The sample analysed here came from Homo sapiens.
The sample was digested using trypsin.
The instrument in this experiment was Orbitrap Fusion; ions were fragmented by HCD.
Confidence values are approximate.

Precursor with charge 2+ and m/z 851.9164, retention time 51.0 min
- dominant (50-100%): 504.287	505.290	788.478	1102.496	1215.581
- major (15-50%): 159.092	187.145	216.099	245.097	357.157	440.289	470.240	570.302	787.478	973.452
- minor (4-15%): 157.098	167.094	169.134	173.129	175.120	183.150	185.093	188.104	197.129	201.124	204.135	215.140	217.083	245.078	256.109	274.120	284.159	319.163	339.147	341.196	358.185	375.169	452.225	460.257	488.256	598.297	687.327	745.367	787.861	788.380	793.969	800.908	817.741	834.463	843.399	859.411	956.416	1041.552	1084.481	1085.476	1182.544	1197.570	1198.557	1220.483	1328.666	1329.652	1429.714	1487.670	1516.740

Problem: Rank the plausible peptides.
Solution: {"WSTIIENNFQEGHK": "99%"}

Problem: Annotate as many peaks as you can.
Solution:
  341.196 y3
  470.240 y4
  598.297 y5
  745.367 y6
  859.411 y7
  973.452 y8
  1102.496 y9
  1215.581 y10
  1328.666 y11
  1429.714 y12
  1516.740 y13
  274.120 b2
  375.169 b3
  488.256 b4
  452.225 y4-H2O
  1084.481 y9-H2O
  1085.476 y9-NH3
  1197.570 y10-H2O
  1198.557 y10-NH3
  256.109 b2-H2O
  357.157 b3-H2O
  460.257 a4
  843.399 precursor-NH3 2+
  187.145 TI-CO internal
  197.129 TI-H2O internal
  215.140 TI internal
  159.092 imm. W

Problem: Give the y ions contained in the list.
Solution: y3, y4, y5, y6, y7, y8, y9, y10, y11, y12 and y13.

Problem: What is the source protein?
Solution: Interferon-induced GTP-binding protein Mx1 (MX1, P20591), residues 414 to 427.